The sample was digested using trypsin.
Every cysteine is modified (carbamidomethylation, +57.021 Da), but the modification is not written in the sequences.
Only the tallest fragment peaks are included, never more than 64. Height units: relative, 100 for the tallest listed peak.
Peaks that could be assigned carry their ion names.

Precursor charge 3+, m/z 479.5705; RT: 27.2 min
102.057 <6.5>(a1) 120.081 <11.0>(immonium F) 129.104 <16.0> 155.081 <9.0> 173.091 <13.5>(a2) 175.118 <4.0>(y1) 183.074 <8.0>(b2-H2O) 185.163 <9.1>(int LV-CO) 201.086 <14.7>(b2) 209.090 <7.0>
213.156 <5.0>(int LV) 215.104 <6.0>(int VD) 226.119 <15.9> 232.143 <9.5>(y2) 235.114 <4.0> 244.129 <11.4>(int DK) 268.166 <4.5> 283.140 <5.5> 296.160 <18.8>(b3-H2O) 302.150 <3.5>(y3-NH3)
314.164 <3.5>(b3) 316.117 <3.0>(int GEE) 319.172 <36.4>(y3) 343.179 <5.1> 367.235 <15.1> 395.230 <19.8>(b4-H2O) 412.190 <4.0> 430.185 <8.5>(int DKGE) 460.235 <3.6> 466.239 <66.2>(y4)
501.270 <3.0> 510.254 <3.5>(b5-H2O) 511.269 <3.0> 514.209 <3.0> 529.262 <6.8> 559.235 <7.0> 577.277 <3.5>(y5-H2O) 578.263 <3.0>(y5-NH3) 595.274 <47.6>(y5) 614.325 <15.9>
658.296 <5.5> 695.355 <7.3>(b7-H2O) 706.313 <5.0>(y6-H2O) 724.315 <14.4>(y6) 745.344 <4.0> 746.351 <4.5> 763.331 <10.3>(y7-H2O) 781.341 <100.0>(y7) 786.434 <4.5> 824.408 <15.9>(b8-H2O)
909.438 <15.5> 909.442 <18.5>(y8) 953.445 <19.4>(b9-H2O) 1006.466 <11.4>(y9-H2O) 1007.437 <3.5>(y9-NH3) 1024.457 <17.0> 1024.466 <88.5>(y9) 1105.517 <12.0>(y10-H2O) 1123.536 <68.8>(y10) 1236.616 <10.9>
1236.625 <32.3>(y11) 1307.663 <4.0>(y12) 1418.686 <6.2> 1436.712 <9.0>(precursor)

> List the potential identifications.
#1 EALVDKGEEFSGR, secure

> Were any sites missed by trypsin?
Count: 1. Location: after K6.

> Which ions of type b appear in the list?
b2 and b3.

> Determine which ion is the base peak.
Peak at m/z 781.341, assigned y7: the last 7 residues (GEEFSGR), charge 1+.

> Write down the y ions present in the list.
y1, y2, y3, y4, y5, y6, y7, y8, y9, y10, y11 and y12.